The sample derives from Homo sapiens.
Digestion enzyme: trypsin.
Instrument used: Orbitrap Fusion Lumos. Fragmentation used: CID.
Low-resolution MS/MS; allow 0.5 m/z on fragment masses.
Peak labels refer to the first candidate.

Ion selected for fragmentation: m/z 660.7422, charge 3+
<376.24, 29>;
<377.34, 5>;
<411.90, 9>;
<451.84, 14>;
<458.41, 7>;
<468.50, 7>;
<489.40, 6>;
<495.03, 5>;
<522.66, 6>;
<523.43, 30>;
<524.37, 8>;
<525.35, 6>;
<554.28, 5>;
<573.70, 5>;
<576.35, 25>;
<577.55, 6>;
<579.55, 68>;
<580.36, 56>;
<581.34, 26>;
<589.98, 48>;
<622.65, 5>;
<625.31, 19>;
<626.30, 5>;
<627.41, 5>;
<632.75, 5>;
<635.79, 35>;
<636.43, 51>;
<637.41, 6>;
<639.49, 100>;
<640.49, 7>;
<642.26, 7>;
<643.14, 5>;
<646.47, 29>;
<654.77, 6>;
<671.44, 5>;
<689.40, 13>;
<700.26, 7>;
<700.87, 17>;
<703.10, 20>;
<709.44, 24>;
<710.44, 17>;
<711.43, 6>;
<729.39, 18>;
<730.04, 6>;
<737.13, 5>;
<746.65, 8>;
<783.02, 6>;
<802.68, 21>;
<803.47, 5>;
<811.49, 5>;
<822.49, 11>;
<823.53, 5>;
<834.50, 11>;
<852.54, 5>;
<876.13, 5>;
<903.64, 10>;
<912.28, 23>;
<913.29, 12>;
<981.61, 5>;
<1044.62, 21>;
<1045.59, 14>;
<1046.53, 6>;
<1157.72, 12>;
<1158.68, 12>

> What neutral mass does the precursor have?
Taking the proton mass 1.00728 off the m/z and then multiplying by 3 gives 1979.205 Da.

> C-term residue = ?
Lysine, symbol K.

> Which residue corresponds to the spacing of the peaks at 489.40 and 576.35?
Peak-to-peak difference 86.95; matches serine (S), residue mass 87.03.

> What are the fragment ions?
589.98: b5++
646.47: b6++
376.24: y1
576.35: y3
802.68: y5
703.10: b7++
451.84: b3++
689.40: y4
746.65: b8++
489.40: y2
577.55: y3 isotope
783.02: y9++
377.34: y1 isotope
671.44: y4-H2O

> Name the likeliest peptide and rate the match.
  [TMT6plex]-WK[TMT6plex]EFEIISLK[TMT6plex], probability 99%

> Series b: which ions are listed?
b3, b5, b6, b7 and b8.

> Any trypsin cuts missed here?
1: after K2.

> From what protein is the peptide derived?
Nesprin-2 (SYNE2, Q8WXH0), residues 1170 to 1179.

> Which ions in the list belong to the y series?
y1, y2, y3, y4, y5 and y9.